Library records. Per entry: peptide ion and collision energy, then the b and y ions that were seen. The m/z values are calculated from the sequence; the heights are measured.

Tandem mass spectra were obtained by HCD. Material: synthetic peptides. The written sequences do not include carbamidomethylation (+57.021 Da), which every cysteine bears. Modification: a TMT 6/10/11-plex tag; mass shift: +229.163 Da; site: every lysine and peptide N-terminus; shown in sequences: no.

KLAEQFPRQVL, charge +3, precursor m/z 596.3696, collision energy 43
132.1019		8 "y1"
231.1703		8 "y2"
294.2177		34 "b1^2"
350.7597		24 "b2^2"
359.2289		1 "y3"
386.2783		27 "b3^2"
450.7996		53 "b4^2"
514.8289		100 "b5^2"
515.3300		39 "y4"
587.4281		10 "b1"
588.3631		41 "b6^2"
612.3828		27 "y5"
636.8895		9 "b7^2"
700.5121		2 "b2"
714.9400		6 "b8^2"
759.4512		23 "y6"
771.5493		4 "b3"
887.5098		16 "y7"
900.5919		6 "b4"
1016.5524		9 "y8"
1028.6505		5 "b5"
1087.5895		13 "y9"
1175.7189		3 "b6"
1200.6736		12 "y10"

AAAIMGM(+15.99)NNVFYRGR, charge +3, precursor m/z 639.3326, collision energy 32
175.1190		64 "y1"
232.1404		22 "y2"
276.1561		8 "y4^2"
301.2073		31 "b1"
349.6903		8 "y5^2"
372.2444		19 "b2"
399.2245		12 "y6^2"
443.2816		45 "b3"
456.2459		41 "y7^2"
513.2674		13 "y8^2"
556.3656		100 "b4"
687.4061		38 "b5"
698.3733		17 "y5"
744.4276		49 "b6"
772.8766		8 "y13^2"
808.3952		14 "y14^2"
842.9287		8 "b13^2"
871.4394		13 "b14^2"
891.4630		14 "b7"

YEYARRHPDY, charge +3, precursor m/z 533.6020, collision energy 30
182.0812		18 "y1"
394.1609		55 "y3"
456.7425		9 "b5^2"
457.7332		18 "y7^2"
522.2761		73 "b2"
531.2198		27 "y4"
534.7930		55 "b6^2"
539.2649		100 "y8^2"
603.3225		18 "b7^2"
685.3395		9 "b3"

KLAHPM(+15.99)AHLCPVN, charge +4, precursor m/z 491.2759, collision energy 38
133.0608		43 "y1"
232.1292		2 "y2"
294.2177		5 "b1^2"
303.5409		3 "b4^3"
329.1819		5 "y3"
335.8918		1 "b5^3"
350.7597		6 "b2^2"
384.9036		17 "b6^3"
386.2783		26 "b3^2"
408.5827		17 "b7^3"
454.2690		91 "b8^3"
454.8077		100 "b4^2"
491.9637		24 "b9^3"
503.3341		5 "b5^2"
545.3072		7 "b10^3"
576.8518		23 "b6^2"
587.4281		3 "b1"
612.3704		30 "b7^2"
680.8998		20 "b8^2"
700.5121		2 "b2"
737.4418		4 "b9^2"
908.6082		6 "b4"